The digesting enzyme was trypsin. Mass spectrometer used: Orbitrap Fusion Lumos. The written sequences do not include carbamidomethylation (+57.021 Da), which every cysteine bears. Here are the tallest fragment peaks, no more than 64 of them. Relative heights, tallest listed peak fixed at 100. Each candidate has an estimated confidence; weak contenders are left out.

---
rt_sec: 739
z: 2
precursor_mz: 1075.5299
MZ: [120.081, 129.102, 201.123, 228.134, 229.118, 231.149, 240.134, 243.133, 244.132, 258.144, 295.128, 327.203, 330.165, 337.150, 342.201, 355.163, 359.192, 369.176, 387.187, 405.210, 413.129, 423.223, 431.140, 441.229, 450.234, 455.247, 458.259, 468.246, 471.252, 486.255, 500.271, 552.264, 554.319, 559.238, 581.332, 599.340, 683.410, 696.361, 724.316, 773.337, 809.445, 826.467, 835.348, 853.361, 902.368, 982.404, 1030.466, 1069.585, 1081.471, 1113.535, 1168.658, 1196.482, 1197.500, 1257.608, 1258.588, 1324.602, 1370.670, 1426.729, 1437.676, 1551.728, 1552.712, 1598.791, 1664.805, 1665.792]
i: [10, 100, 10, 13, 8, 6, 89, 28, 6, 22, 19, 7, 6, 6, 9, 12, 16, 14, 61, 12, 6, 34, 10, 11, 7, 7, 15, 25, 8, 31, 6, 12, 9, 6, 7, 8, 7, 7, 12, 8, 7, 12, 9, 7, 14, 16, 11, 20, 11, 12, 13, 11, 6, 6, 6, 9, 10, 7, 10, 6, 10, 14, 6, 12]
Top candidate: GSLEVLNLKDVEEGDEKFE (high)
Share of listed intensity explained: 69%
Assignments:
295.128,y2
423.223,y3
552.264,y4
724.316,y6
853.361,y7
982.404,y8
1081.471,y9
1196.482,y10
1324.602,y11
1437.676,y12
1551.728,y13
1664.805,y14
258.144,b3
387.187,b4
486.255,b5
599.340,b6
826.467,b8
1069.585,b10
1168.658,b11
1426.729,b13
1598.791,b15
405.210,y3-H2O
835.348,y7-H2O
240.134,b3-H2O
369.176,b4-H2O
468.246,b5-H2O
581.332,b6-H2O
696.361,b7-NH3
809.445,b8-NH3
359.192,a4
458.259,a5
201.123,int. SL
228.134,int. LN
229.118,int. EV
243.133,int. LE
327.203,int. VLN
330.165,int. SLE
342.201,int. LEV
431.140,int. EEGD
120.081,Imm-F